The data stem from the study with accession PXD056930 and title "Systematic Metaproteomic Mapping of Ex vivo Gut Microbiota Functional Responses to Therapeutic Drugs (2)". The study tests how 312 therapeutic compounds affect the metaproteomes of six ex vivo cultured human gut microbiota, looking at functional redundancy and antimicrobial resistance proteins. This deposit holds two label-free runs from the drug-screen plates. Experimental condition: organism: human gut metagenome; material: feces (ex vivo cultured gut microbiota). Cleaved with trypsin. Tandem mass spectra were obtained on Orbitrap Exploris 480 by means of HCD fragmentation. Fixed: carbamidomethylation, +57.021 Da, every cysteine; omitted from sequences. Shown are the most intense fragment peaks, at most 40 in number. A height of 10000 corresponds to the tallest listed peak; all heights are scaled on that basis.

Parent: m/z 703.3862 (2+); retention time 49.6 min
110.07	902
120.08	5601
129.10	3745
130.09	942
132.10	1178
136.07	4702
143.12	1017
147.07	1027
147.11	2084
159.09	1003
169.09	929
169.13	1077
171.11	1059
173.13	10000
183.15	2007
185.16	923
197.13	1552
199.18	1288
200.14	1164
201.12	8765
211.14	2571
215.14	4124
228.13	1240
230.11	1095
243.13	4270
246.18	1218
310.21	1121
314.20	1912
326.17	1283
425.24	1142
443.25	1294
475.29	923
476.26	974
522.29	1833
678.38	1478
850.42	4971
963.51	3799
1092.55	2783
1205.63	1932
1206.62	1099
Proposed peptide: SILELGDGVFEVK
Certainty: 0.99
Modifications: none | Elemental formula: C64H104N14O21 | Precursor mass error: +5.5 ppm | Share of listed intensity explained: 70% | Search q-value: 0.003 | Residues whose order the peaks leave open: S1-I2, G6-D7, G8-V9, F10-E11
Peak identities: 120.08 = imm. F, 129.10 = y1-H2O, 130.09 = y1-NH3, 143.12 = internal-LG-CO, 147.11 = y1, 171.11 = internal-LG, 173.13 = a2, 201.12 = b2, 215.14 = internal-LE-CO, 243.13 = internal-LE, 246.18 = y2, 314.20 = b3, 425.24 = b4-H2O, 443.25 = b4, 522.29 = y4, 678.38 = y6, 850.42 = y8, 963.51 = y9, 1092.55 = y10, 1205.63 = y11